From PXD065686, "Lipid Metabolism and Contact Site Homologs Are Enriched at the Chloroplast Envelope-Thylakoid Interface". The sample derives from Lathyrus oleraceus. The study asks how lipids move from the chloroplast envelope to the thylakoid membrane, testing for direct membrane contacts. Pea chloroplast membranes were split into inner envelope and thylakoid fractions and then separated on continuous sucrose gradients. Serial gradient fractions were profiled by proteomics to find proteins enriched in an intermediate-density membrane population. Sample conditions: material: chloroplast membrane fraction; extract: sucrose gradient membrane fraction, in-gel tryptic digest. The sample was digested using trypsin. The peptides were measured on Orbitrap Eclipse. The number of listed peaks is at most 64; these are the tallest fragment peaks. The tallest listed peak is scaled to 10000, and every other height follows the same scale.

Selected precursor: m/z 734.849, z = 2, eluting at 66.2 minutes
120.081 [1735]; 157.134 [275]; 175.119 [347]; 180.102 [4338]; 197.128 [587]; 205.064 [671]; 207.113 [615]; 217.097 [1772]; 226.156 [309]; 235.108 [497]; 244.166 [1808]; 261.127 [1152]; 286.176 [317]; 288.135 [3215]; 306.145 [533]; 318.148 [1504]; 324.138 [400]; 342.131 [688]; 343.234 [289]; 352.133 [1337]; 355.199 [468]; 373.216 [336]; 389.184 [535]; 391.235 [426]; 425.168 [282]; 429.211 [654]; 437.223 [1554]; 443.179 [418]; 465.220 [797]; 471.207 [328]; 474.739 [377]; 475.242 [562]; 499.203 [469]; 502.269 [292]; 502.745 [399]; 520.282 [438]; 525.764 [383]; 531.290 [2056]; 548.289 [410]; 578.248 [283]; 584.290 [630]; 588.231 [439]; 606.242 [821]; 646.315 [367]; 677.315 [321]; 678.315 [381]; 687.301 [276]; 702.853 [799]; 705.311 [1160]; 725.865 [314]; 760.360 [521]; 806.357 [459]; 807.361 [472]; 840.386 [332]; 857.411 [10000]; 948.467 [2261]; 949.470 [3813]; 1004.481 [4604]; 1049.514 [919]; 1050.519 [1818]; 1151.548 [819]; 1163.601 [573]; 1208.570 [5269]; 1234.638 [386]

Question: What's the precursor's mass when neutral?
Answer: Subtract 1.00728 from the m/z and multiply the result by 2: 1467.683 Da.

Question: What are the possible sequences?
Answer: IM[Oxidation]GFFPNDGEVAR
Chance of being right: 99%

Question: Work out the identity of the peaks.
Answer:
175.119: y1
531.290: y5
646.315: y6
760.360: y7
857.411: y8
429.211: y8++
1004.481: y9
502.745: y9++
1151.548: y10
1208.570: y11
261.127: b2
318.148: b3
465.220: b4
840.386: y8-NH3
197.128: b2-CH4SO
548.289: b5-CH4SO
806.357: b7-NH3
437.223: a4
702.853: prec-CH4SO++
205.064: internal-M[Oxidation]G
352.133: internal-M[Oxidation]GF
499.203: internal-M[Oxidation]GFF
120.081: imm. F
807.361: b7-NH3 13C

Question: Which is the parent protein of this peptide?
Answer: NADH-ubiquinone oxidoreductase 21kDa subunit N-terminal domain-containing protein (KIW84_014778, A0A9D5BNZ0, Pisum sativum), residues 85 to 97.

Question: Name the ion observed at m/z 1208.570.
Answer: m/z 1208.570 = y11; the last 11 residues (GFFPNDGEVAR), charge 1+.